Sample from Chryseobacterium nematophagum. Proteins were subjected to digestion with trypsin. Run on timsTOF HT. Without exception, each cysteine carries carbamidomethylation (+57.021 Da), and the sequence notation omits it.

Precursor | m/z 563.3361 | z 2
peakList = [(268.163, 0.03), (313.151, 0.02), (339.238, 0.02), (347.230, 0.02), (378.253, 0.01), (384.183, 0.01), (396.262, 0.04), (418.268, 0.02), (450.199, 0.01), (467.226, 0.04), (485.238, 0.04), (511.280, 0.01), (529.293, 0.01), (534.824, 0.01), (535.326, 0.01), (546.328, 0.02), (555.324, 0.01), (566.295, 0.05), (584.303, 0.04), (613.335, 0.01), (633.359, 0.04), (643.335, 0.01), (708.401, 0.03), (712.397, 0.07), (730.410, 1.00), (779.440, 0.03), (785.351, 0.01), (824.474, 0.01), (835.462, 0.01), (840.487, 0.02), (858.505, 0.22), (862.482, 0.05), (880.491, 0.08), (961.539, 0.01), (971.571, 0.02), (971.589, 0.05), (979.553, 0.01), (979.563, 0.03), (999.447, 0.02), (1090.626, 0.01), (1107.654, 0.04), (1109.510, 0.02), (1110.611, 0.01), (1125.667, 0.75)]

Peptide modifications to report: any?
Negative.

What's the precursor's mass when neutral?
Neutral mass: 1124.658 Da; formula: (m/z − 1.00728) × 2.

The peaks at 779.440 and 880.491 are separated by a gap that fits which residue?
The interval measures 101.051 and matches threonine (T), residue mass 101.048.

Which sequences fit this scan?
GPLKPSQATVK (very strong)

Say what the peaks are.
  730.410 y7
  1125.667 prec
  858.505 y8
  880.491 b9
  712.397 y7-H2O
  971.589 y9
  862.482 b9-H2O
  584.303 int(PSQATV)
  396.262 b4
  633.359 y6
  485.238 int(PSQAT)
  779.440 b8
  708.401 b7
  268.163 b3
  418.268 y4
  347.230 y3
  840.487 y8-H2O
  339.238 int(PLK)
  313.151 int(PSQ)
  546.328 y5
  979.553 b10
  529.293 y5-NH3
  961.539 b10-H2O
  535.326 y10²⁺ M+1
  534.824 y10²⁺
  378.253 b4-H2O

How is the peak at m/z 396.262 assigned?
The annotation at m/z 396.262 is b4, which stands for the first 4 residues (GPLK), charge 1+.

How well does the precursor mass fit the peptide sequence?
The theoretical value, m/z 563.3350, yields a relative error of +2.0 ppm.